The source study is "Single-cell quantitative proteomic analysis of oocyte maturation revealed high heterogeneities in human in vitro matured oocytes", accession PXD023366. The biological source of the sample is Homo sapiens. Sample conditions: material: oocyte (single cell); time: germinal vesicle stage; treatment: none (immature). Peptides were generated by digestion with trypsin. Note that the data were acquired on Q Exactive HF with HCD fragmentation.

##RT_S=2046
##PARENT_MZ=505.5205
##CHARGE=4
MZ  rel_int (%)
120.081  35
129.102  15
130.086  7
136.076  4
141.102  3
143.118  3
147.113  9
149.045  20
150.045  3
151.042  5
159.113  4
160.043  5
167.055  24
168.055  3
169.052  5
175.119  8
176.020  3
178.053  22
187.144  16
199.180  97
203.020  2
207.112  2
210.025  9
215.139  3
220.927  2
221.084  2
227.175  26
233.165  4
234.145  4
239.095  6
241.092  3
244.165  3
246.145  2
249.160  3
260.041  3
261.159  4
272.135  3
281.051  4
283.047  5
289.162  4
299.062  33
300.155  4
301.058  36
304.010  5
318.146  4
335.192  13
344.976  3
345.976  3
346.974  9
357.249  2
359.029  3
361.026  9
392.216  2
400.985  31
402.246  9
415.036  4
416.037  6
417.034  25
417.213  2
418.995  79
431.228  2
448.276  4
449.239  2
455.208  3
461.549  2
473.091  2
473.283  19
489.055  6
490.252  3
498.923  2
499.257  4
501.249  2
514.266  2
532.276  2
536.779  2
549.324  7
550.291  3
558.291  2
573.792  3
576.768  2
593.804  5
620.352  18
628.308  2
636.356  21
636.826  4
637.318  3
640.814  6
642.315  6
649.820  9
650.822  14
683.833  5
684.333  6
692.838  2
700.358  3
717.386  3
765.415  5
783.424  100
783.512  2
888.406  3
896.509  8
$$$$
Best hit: ADIIHGSLHQNNVFALNR
Chance of being right: 0.90
Mods: none
Formula: C88H139N29O26
Monoisotopic mass: 2018.0446 Da
Mass error: +4.1 ppm
Matched intensity: 13%
Bond coverage: 9 of 17
Species: Homo sapiens
Neutral mass: 2018.053 Da
Marked peaks: Imm-F at 120.081, y(1) at 175.119, y(2)-NH3 at 272.135, y(2) at 289.162, b(3) at 300.155, y(3) at 402.246, y(4) at 473.283, b(10)++ at 536.779, b(11)++ at 593.804, y(5) at 620.352, b(12)-NH3++ at 642.315, b(12)++ at 650.822, b(13)++ at 700.358
Probable co-eluting peptide: LIFSTITSK [z=2] - y(1) at 147.113, b(2) at 227.175, y(2) at 234.145, y(3) at 335.192, y(4) at 448.276, y(5) at 549.324, y(6) at 636.356, y(7) at 783.424, y(8) at 896.509